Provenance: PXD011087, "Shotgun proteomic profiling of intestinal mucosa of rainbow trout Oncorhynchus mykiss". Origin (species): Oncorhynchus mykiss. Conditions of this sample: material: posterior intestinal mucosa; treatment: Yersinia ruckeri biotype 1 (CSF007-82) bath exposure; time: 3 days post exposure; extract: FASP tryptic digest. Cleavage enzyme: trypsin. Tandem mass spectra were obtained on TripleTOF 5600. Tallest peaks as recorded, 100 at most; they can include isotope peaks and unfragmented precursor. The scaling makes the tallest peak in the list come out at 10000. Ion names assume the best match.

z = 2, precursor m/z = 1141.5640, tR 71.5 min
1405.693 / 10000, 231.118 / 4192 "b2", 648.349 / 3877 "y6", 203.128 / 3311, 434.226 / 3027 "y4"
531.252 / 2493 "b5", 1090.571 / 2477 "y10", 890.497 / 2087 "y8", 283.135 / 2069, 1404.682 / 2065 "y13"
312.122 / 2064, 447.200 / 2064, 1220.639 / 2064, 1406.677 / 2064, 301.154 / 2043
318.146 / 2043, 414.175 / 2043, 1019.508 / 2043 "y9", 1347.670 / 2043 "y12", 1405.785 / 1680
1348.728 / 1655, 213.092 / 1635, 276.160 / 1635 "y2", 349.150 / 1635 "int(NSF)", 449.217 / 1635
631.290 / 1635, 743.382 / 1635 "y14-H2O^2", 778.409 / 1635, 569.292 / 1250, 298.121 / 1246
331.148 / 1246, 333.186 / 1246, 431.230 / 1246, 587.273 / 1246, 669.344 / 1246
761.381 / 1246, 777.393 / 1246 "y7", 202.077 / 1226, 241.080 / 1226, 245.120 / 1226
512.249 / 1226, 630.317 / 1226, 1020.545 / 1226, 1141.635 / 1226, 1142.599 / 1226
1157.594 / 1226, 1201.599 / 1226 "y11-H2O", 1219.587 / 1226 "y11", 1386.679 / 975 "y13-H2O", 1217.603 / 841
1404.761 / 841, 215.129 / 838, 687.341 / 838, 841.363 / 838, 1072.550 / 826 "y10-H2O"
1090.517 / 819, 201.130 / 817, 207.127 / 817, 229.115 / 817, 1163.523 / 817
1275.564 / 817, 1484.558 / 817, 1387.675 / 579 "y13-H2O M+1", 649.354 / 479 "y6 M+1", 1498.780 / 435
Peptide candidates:
1. VMVNSFTVGQEAELETLTGEK: 99%
Mods: none | Chemical formula: C98H160N24O36S | Mass error: -0.6 ppm | Intensity explained: 33% | Bonds covered: 12 of 20 | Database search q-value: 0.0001 | Precursor neutral mass: 2281.113 Da